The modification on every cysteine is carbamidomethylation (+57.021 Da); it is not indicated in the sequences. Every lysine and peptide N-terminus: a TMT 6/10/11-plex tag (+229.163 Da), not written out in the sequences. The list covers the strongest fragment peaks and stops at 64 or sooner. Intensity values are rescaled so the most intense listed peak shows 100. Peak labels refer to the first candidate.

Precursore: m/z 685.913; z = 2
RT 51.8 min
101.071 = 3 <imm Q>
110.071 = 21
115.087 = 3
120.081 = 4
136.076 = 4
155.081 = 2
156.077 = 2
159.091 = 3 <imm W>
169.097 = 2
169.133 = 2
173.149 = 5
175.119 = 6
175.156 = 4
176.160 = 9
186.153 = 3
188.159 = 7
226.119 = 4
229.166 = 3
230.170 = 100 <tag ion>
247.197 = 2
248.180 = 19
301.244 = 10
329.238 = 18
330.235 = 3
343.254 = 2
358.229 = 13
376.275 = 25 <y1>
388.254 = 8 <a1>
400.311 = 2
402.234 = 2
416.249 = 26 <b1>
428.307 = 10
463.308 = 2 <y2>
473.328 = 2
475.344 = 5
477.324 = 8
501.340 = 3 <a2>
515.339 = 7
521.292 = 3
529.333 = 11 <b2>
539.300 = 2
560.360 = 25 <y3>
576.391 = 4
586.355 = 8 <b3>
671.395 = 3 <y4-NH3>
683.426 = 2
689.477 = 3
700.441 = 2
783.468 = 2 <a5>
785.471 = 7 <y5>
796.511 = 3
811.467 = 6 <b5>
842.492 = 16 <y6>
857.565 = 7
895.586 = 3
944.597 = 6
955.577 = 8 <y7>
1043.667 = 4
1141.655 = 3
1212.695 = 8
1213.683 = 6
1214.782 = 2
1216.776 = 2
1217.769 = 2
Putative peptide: WLGPQPSK - 0.99
Modified residues: only the fixed ones
Formula: C59[13C]8H105N13[15N]2O15
Calculated monoisotopic mass: 1369.8124 Da
Matched intensity: 51%
Backbone bonds with an ion: 6 of 7
Source protein: Glutathione S-transferase kappa (GSTK1, I3K4Z5)
Position in protein: 215-222
Protein's organism: Oreochromis niloticus
Residues the ladder does not order: P4-Q5

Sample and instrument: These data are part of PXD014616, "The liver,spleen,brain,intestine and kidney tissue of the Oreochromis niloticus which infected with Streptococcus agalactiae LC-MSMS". Organism of origin: Oreochromis niloticus niloticus. Experimental condition: fraction: 10. Peptides were produced with trypsin as the protease. Precursors were fragmented using HCD; instrument: Q Exactive.